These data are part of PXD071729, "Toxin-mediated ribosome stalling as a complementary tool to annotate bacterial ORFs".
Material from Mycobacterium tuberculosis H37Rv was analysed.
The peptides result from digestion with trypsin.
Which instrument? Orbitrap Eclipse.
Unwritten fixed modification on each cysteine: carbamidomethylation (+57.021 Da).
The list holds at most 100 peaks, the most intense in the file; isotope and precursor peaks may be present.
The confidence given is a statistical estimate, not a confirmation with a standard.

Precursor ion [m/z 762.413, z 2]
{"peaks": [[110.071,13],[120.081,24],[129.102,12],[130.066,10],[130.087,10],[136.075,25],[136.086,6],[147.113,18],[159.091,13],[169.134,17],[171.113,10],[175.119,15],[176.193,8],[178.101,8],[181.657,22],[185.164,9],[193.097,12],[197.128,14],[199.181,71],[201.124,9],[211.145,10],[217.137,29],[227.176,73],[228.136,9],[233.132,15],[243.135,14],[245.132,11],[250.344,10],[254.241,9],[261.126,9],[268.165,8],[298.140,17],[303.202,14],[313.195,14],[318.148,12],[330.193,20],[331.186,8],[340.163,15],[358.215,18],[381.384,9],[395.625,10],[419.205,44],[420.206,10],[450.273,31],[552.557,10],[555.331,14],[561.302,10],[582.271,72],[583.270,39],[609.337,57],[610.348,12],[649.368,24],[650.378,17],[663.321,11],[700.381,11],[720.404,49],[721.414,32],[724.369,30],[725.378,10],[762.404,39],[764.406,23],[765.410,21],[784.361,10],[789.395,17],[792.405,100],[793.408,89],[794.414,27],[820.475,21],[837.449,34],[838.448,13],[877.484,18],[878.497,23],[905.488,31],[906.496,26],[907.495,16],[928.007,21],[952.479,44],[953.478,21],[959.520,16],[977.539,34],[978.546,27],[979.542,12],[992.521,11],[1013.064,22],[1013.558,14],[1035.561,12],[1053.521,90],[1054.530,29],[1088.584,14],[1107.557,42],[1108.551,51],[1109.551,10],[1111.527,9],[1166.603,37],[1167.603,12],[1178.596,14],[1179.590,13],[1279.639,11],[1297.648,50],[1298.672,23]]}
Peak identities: 175.119 y1; 609.337 y5; 724.369 y6; 837.449 y7; 952.479 y8; 1053.521 y9; 1166.603 y10; 1297.648 y11; 227.176 b2; 358.215 b3; 1279.639 y11-H2O; 199.181 a2; 136.075 imm(Y); 725.378 y6 13C; 838.448 y7 13C; 953.478 y8 13C; 1054.530 y9 13C; 1167.603 y10 13C
Interpretation: LLMLTDIDGLYTR
Probability: 0.99
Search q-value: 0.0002; From protein: Acetylglutamate kinase (argB, P9WQ01); Position in protein: 209-221; Species: Mycobacterium tuberculosis; Stretches of unproven order: G9-T12
Likely also present: RFDYPLLSDAQGTVAAQFGVK (3+, m/z 761.73): 147.113 y1; 303.202 y3; 419.205 b3; 450.273 y4; 582.271 b4; 649.368 y6; 720.404 y7; 792.405 b6; 905.488 b7; 977.539 y10; 992.521 b8